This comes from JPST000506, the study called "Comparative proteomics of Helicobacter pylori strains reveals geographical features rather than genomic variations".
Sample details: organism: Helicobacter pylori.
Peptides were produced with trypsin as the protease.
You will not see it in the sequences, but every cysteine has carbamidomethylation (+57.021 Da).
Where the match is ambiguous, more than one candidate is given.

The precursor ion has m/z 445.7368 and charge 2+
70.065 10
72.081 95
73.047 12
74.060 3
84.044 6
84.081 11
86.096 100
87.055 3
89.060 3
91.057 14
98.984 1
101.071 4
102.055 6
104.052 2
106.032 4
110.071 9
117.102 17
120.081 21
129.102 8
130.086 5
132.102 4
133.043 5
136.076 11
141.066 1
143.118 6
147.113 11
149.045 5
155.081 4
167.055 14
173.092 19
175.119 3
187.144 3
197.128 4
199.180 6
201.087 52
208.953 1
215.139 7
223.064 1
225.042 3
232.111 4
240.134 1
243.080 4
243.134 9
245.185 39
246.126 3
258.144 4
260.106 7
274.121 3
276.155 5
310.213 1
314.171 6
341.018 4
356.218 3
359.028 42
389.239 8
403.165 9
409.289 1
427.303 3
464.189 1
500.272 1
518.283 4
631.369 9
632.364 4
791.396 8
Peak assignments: 147.113 y1, 276.155 y2, 389.239 y3, 518.283 y4, 631.369 y5, 791.396 y6, 260.106 b2, 129.102 y1-H2O, 130.086 y1-NH3, 258.144 y2-H2O, 500.272 y4-H2O, 232.111 a2, 356.218 internal LEL, 403.165 internal CLE, 72.081 imm V, 84.044 imm E-H2O, 84.081 imm K-NH3, 86.096 imm L/I, 102.055 imm E, 133.043 imm C(cam)
Peptide call: VCLELEK 0.99
Modifications: only the fixed ones
Chemical formula: C38H67N9O13S
Bonds covered: 6 of 6
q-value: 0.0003
Species: Helicobacter pylori
Order not shown by the fragments: none